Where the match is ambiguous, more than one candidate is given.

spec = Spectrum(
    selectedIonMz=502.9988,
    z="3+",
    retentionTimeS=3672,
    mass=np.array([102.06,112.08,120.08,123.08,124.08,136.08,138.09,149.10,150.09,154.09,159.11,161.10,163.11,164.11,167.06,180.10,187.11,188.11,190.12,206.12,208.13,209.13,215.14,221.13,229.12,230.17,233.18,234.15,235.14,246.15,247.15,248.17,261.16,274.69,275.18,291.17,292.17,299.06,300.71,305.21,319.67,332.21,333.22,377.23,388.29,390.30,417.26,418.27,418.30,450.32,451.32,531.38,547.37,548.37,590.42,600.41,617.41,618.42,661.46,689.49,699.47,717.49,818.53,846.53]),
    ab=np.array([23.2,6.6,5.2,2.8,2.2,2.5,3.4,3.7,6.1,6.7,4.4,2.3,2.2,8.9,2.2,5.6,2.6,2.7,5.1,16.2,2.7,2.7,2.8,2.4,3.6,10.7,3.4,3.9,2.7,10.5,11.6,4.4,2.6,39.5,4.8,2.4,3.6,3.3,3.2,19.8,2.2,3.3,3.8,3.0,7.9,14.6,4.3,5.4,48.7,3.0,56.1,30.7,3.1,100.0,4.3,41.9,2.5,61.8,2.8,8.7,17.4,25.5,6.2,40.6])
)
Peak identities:
y1 451.32
y2 548.37
y2 2+ 274.69
y3 661.46
b1 418.30
b2 531.38
b3 618.42
b4 717.49
b5 846.53
b3-H2O 600.41
b4-H2O 699.47
a1 390.30
a3 590.42
a4 689.49
a5 818.53
SV-CO internal 159.11
SV internal 187.11
VE internal 229.12
immonium E 102.06
intact tag 305.21
Assignment: [TMTpro]-ILSVELPK[TMTpro] (99%)
Formula: C58[13C]14H125N11[15N]4O18; Theoretical neutral mass: 1505.9678 Da; Mass error: +4.5 ppm; Intensity explained: 73%; Backbone bonds with an ion: 7 of 7; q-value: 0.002; Protein match: DNA replication complex GINS protein PSF3 (GINS3, Q9BRX5); Neutral mass: 1505.975 Da

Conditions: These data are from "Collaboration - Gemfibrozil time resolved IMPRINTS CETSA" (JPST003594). Source species: Homo sapiens. Conditions of this sample: strain: PC3; fraction: 18. The peptides result from digestion with trypsin. These are HCD spectra acquired on Q Exactive.